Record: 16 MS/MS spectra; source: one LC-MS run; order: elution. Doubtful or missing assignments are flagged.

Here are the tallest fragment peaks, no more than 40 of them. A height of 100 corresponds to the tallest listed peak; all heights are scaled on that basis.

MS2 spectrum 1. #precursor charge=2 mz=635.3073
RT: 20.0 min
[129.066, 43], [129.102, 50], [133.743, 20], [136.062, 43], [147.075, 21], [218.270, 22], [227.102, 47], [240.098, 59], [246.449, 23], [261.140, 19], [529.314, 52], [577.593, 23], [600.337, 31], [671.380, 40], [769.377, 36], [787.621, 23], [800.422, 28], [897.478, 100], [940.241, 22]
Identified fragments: 529.314: y4, 600.337: y5 +A, 671.380: y6 +A, 800.422: y7 +E, 897.478: y8 +P, 129.102: y1-H2O, 240.098: b2-H2O, 227.102: internal PE
ID: EQDPEAAPERK
Confidence: 99%
Molecular formula: C52H84N16O21
Theoretical neutral mass: 1268.5997 Da
Precursor error: +0.3 ppm
Cleavages seen: 5 of 10

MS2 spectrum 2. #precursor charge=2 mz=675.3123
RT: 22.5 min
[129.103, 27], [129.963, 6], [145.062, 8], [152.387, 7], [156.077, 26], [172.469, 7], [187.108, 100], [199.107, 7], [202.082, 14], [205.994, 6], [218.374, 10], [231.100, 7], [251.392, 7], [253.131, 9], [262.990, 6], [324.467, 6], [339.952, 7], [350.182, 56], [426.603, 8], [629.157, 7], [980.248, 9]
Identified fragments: 187.108: y2 +PA, 145.062: b2 +SG, 202.082: b3 +G
ID: SGGAPTTTSASSGTPA
Confidence: 60%

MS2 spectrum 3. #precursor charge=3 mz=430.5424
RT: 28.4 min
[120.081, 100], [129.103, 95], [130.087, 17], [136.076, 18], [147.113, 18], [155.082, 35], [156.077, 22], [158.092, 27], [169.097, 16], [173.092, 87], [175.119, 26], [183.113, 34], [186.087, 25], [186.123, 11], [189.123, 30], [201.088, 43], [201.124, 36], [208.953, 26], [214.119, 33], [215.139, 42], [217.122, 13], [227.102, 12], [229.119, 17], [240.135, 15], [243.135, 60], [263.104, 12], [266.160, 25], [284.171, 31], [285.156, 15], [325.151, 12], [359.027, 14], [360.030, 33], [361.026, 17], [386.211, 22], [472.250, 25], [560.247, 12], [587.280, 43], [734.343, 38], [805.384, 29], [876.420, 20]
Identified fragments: 147.113: y1 +K, 284.171: y2 +H, 472.250: y4 +ST, 587.280: y5 +D, 734.343: y6 +F, 805.384: y7 +A, 876.420: y8 +A, 201.088: b2 +AE, 129.103: y1-H2O, 130.087: y1-NH3, 266.160: y2-H2O, 173.092: a2, 285.156: internal VNA, 120.081: imm. F
ID: AEVNAAFDSTHK
Confidence: 99%
Molecular formula: C55H84N16O20
Theoretical neutral mass: 1288.6048 Da
Precursor error: +0.5 ppm
Cleavages seen: 8 of 11

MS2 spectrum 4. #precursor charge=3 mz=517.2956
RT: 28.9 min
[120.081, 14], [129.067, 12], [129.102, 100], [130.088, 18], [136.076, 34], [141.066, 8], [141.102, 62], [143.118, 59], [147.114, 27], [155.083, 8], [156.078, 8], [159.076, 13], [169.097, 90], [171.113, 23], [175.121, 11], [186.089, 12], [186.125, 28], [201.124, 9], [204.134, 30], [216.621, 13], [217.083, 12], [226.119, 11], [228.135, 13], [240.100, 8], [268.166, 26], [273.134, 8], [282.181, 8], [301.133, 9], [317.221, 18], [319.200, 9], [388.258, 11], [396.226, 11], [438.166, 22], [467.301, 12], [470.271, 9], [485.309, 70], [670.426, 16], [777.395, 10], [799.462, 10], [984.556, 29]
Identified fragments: 147.114: y1 +K, 204.134: y2 +G, 317.221: y3 +L, 388.258: y4 +A, 485.309: y5 +P, 670.426: y7 +GK, 799.462: y8 +E, 984.556: y10 +GQ, 171.113: b2 +AV, 268.166: b3 +P, 129.102: y1-H2O, 130.088: y1-NH3, 186.125: y2-H2O, 143.118: a2, 282.181: internal PAL, 396.226: internal PAVQ
ID: AVPAVQGQEGKPALGK
Confidence: 99%
Molecular formula: C68H116N20O21
Theoretical neutral mass: 1548.8624 Da
Precursor error: +1.7 ppm
Cleavages seen: 10 of 15

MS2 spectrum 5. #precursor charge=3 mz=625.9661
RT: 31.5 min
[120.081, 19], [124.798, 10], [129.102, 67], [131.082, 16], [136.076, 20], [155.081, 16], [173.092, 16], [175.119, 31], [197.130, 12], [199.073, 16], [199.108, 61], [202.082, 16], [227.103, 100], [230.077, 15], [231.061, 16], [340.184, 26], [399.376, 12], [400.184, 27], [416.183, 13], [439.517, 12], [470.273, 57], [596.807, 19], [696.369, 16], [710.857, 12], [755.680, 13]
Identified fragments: 175.119: y1 +R, 470.273: y4 +PPT, 696.369: y6 +PE, 596.807: y10 2+, 710.857: y12 2+ +LD, 230.077: b2 +ND, 202.082: a2
ID: NDPELDPNREPEPPTR
Confidence: 90%
Molecular formula: C78H122N24O30
Theoretical neutral mass: 1874.8759 Da
Precursor error: +0.3 ppm
Cleavages seen: 6 of 15

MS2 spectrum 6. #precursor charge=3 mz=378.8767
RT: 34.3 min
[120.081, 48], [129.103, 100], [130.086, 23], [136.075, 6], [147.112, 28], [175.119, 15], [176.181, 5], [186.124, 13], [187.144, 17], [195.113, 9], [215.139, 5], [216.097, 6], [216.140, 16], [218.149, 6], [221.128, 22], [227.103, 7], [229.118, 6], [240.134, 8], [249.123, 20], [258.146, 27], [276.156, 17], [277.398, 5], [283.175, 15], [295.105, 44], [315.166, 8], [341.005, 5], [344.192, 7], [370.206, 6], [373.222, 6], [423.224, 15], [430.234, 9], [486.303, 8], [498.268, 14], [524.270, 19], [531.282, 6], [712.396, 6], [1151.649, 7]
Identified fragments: 147.112: y1 +K, 276.156: y2 +E, 423.224: y3 +F, 524.270: y4 +T, 283.175: b3 +PGK, 370.206: b4 +S, 498.268: b6 +GA, 712.396: b8 +LT, 430.234: b9 2+ +F, 129.103: y1-H2O, 130.086: y1-NH3, 258.146: y2-H2O, 216.097: internal SGA, 344.192: internal KSGA, 120.081: imm. F
ID: PGKSGALTFEK
Confidence: 99%
Molecular formula: C51H83N13O16
Theoretical neutral mass: 1133.6081 Da
Precursor error: +0.2 ppm
Cleavages seen: 7 of 10

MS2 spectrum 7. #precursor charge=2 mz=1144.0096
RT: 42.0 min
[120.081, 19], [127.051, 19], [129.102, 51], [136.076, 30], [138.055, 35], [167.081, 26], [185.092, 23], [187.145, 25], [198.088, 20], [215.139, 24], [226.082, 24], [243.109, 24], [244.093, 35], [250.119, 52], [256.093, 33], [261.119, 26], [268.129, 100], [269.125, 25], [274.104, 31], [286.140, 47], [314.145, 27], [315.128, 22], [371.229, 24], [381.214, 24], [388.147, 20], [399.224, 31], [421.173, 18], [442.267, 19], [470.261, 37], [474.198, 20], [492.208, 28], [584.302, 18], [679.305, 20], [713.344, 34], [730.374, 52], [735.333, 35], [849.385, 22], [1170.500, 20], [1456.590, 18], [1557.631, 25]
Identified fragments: 261.119: y3 +NGA, 730.374: y8, 274.104: b3 +GSE, 421.173: b4 +F, 492.208: b5 +A, 735.333: b7 +KD, 849.385: b8 +N, 1170.500: b11 +TGY, 1456.590: b14 +GND, 1557.631: b15 +T, 243.109: y3-H2O, 244.093: y3-NH3, 314.145: y4-H2O, 315.128: y4-NH3, 713.344: y8-NH3, 127.051: b2-H2O, 256.093: b3-H2O, 474.198: b5-H2O, 167.081: internal PS-H2O, 185.092: internal PS, 187.145: internal TL-CO, 215.139: internal TL, 268.129: internal TPS-H2O, 286.140: internal TPS, 388.147: internal DNTG, 399.224: internal PSTL, 470.261: internal PSTLA, 584.302: internal PSTLAN, 120.081: imm. F, 136.076: imm. Y
ID: GSEFAKDNTGYGNDTPSTLANGA
Confidence: 90%
Molecular formula: C95H143N27O39
Theoretical neutral mass: 2286.0036 Da
Precursor error: +0.4 ppm
Cleavages seen: 9 of 22

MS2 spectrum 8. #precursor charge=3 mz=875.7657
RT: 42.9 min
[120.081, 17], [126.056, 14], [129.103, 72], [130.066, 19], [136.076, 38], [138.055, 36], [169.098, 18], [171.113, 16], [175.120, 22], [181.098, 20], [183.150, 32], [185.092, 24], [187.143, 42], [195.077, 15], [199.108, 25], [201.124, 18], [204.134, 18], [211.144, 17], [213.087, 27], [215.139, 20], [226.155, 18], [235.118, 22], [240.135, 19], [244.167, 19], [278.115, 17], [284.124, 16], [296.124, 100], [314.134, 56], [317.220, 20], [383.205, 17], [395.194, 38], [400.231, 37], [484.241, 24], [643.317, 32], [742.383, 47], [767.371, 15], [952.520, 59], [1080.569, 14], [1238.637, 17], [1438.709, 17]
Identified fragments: 175.120: y1 +R, 400.231: y3 +PQ, 643.317: y6 +GGE, 742.383: y7 +V, 952.520: y9 +PI, 1080.569: y11 +GA, 1238.637: y13 +GT, 1438.709: y15 +EA, 213.087: b2 +DP, 314.134: b3 +T, 484.241: b5 +VA, 383.205: y3-NH3, 195.077: b2-H2O, 296.124: b3-H2O, 395.194: b4-H2O, 185.092: a2, 169.098: internal AP, 171.113: internal VA, 181.098: internal PT-H2O, 183.150: internal PI-CO, 199.108: internal PT, 201.124: internal TV, 211.144: internal PI, 235.118: internal PH, 284.124: internal APD
ID: DPTVAPDAPHSVEAGTGAPIVGGEPQR
Confidence: 90%
Molecular formula: C112H177N33O40
Theoretical neutral mass: 2624.2831 Da
Precursor error: -3.0 ppm
Cleavages seen: 11 of 26

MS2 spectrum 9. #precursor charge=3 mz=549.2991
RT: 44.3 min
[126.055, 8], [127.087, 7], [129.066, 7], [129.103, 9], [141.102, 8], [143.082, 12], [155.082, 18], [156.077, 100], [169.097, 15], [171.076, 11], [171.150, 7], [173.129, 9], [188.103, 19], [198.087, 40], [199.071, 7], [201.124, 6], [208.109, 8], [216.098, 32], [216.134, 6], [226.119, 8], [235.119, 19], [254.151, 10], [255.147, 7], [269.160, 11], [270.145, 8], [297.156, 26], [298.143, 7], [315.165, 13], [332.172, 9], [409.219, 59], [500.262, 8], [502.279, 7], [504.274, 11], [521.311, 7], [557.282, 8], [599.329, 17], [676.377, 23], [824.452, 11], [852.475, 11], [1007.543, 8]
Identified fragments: 156.077: y1 +H, 255.147: y2 +V, 409.219: y4 +PG, 676.377: y7 +PAV, 1007.543: y10 +PPH, 504.274: y10 2+, 216.098: b2 +NT, 315.165: b3 +V, 198.087: b2-H2O, 199.071: b2-NH3, 297.156: b3-H2O, 298.143: b3-NH3, 188.103: a2, 127.087: internal GP-CO, 141.102: internal PA-CO, 155.082: internal GP, 169.097: internal PA, 173.129: internal TV-CO, 201.124: internal TV, 226.119: internal GPA, 235.119: internal PH, 254.151: internal VGP, 332.172: internal PPH, 500.262: internal PAPPH, 502.279: internal PHPAV, 521.311: internal PAVPGV, 599.329: internal PPHPAV
ID: NTVVGPAPPHPAVPGVH
Confidence: 90%
Molecular formula: C75H116N22O20
Theoretical neutral mass: 1644.8736 Da
Precursor error: +1.1 ppm
Cleavages seen: 7 of 16

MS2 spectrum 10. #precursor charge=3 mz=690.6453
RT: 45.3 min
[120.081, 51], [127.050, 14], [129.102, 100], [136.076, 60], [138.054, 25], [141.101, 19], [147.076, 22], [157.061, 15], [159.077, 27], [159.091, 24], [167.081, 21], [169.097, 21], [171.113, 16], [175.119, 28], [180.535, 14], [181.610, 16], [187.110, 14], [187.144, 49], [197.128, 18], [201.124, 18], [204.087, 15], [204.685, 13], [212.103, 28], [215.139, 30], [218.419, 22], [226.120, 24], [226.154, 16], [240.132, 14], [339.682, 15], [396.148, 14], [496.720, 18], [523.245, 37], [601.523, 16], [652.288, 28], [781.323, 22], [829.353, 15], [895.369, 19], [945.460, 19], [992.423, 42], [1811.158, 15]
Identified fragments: 175.119: y1 +R, 523.245: y5, 652.288: y6 +E, 781.323: y7 +E, 895.369: y8 +N, 992.423: y9 +P, 496.720: y9 2+, 159.077: b2 +TG, 945.460: b10-H2O, 136.076: imm. Y
ID: TGTGDYVGLVDPNEESSSSR
Confidence: 90%
Molecular formula: C84H132N24O37
Theoretical neutral mass: 2068.9185 Da
Precursor error: -2.1 ppm
Cleavages seen: 7 of 19

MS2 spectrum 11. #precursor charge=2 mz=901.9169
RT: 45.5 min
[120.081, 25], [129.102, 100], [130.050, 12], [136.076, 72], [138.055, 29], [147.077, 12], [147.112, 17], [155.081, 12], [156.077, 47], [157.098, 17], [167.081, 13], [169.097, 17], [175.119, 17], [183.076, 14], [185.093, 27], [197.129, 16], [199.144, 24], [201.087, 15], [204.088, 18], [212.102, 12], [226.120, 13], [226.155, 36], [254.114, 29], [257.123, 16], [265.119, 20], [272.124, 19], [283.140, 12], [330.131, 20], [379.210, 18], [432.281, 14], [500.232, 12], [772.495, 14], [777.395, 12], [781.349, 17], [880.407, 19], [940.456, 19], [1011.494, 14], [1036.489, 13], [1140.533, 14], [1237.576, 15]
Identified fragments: 147.112: y1 +K, 432.281: y4 +AIT, 777.395: y7 +SEE, 940.456: y8 +Y, 1011.494: y9 +A, 1140.533: y10 +E, 129.102: y1-H2O, 265.119: a2, 254.114: internal PSS-H2O, 272.124: internal PSS, 330.131: internal EEA, 500.232: internal PSSVE, 136.076: imm. Y
ID: YEPSSVEAYSEEAITK
Confidence: 90%
Molecular formula: C79H119N17O31
Theoretical neutral mass: 1801.8258 Da
Precursor error: -3.6 ppm
Cleavages seen: 6 of 15

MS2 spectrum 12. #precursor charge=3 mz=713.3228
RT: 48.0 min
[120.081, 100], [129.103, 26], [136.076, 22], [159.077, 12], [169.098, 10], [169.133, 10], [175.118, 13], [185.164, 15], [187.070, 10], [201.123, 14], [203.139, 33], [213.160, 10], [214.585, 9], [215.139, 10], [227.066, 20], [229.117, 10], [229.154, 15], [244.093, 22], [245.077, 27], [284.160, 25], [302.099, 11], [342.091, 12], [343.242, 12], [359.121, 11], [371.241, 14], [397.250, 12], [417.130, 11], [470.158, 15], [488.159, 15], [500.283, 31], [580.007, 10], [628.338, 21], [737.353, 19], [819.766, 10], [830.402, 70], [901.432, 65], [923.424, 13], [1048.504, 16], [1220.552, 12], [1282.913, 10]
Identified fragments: 203.139: y2 +LA, 371.241: b3 +RTI, 500.283: b4 +E, 628.338: b5 +Q, 830.402: b7 +SD, 901.432: b8 +A, 1048.504: b9 +F, 1220.552: b11 +GD, 343.242: a3, 159.077: internal DA-CO, 185.164: internal VL-CO, 187.070: internal DA, 201.123: internal EV-CO, 213.160: internal VL, 215.139: internal TI, 227.066: internal DE-H2O, 229.117: internal EV, 244.093: internal DQ, 245.077: internal DE, 302.099: internal GDE, 359.121: internal DQD, 488.159: internal DEDQ, 120.081: imm. F
ID: RTIEQSDAFGDEDQDEVLA
Confidence: 90%
Molecular formula: C88H136N24O38
Theoretical neutral mass: 2136.9447 Da
Precursor error: +0.9 ppm
Cleavages seen: 8 of 18

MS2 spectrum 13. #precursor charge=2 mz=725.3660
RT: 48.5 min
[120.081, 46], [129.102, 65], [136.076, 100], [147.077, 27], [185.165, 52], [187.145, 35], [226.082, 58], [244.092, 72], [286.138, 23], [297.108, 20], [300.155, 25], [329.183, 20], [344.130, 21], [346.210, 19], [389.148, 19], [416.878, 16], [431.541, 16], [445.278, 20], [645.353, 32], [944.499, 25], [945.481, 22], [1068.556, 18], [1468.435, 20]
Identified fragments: 346.210: y3 +QAK, 445.278: y4 +V, 645.353: y6 +AE, 944.499: y9 +DAI, 244.092: b2 +EN, 129.102: y1-H2O, 329.183: y3-NH3, 226.082: b2-H2O, 389.148: b3-H2O, 286.138: internal VDA, 300.155: internal DAI, 136.076: imm. Y
ID: ENYVDAIAEVQAK
Confidence: 90%
Molecular formula: C63H100N16O23
Theoretical neutral mass: 1448.7147 Da
Precursor error: +1.9 ppm
Cleavages seen: 5 of 12

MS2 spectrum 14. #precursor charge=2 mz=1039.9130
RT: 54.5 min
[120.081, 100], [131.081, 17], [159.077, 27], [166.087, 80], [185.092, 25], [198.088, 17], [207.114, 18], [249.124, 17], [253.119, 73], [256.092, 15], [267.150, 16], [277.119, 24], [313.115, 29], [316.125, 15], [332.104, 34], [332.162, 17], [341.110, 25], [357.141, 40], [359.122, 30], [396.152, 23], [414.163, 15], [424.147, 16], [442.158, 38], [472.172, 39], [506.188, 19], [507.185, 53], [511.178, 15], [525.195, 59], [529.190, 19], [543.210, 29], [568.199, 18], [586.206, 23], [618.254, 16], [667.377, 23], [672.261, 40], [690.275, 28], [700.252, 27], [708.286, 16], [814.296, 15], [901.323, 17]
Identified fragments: 166.087: y1 +F, 253.119: y2 +S, 359.122: b4, 708.286: b7 +TTF, 341.110: b4-H2O, 442.158: b5-H2O, 543.210: b6-H2O, 690.275: b7-H2O, 159.077: a2, 316.125: internal GGNS, 357.141: internal PSGD, 529.190: internal PSGDDG, 120.081: imm. F
ID: EGGDTTFFGGPSGDDGGNSASF
Confidence: 60%

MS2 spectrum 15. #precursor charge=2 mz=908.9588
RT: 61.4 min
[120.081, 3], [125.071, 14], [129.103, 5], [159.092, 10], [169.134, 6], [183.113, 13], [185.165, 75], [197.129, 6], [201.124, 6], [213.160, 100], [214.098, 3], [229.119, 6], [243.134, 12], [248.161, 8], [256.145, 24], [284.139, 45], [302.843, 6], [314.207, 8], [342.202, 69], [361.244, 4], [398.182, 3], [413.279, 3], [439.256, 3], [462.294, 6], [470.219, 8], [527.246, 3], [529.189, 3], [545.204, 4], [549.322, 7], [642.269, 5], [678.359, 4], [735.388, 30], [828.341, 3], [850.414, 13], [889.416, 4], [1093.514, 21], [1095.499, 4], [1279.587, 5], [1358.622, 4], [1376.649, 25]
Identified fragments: 248.161: y2 +TK, 361.244: y3 +L, 462.294: y4 +T, 549.322: y5 +S, 735.388: y7 +GE, 850.414: y8 +D, 1093.514: y10 +WG, 1279.587: y11 +W, 1376.649: y12 +P, 213.160: b2 +VL, 342.202: b3 +E, 129.103: y1-H2O, 185.165: a2, 314.207: a3, 169.134: internal VP-CO, 197.129: internal VP, 201.124: internal EV-CO, 229.119: internal EV, 243.134: internal LE, 256.145: internal PW-CO, 284.139: internal PW, 439.256: internal LEVP, 470.219: internal PWW, 642.269: internal PWWGD, 159.092: imm. W
ID: VLEVPWWGDGESTLTK
Confidence: 99%
Molecular formula: C84H125N19O26
Theoretical neutral mass: 1815.9043 Da
Precursor error: -0.7 ppm
Cleavages seen: 11 of 15

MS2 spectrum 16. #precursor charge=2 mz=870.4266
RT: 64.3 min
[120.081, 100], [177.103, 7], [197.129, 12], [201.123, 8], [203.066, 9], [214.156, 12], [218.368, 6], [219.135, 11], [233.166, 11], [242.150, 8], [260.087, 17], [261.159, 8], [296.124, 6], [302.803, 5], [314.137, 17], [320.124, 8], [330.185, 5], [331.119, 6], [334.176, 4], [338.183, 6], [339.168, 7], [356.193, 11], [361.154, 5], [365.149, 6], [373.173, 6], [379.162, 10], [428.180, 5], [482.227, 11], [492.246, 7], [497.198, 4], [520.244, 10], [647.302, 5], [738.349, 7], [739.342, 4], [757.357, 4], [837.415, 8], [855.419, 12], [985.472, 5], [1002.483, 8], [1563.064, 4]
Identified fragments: 219.135: y2 +LS, 242.150: b2 +QI, 356.193: b3 +N, 855.419: b8, 1002.483: b9 +F, 201.123: y2-H2O, 520.244: y5-H2O, 338.183: b3-H2O, 339.168: b3-NH3, 738.349: b7-H2O, 837.415: b8-H2O, 214.156: a2, 203.066: internal SD, 233.166: internal FL-CO, 260.087: internal SDG, 261.159: internal FL, 296.124: internal PDT-H2O, 314.137: internal PDT, 320.124: internal DGF, 334.176: internal SVF, 373.173: internal LSDG, 428.180: internal NPDT, 647.302: internal PDTSVF, 120.081: imm. F
ID: QINPDTSVFLSDGFLS
Confidence: 90%
Molecular formula: C78H118N18O27
Theoretical neutral mass: 1738.8414 Da
Precursor error: -1.6 ppm
Cleavages seen: 5 of 15

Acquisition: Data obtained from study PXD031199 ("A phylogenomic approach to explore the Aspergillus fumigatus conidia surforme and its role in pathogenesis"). Conditions of this sample: material: conidial surface peptides (trypsin shaving); medium: potato dextrose agar. Enzyme: trypsin. Mass spectrometer used: Q Exactive HF.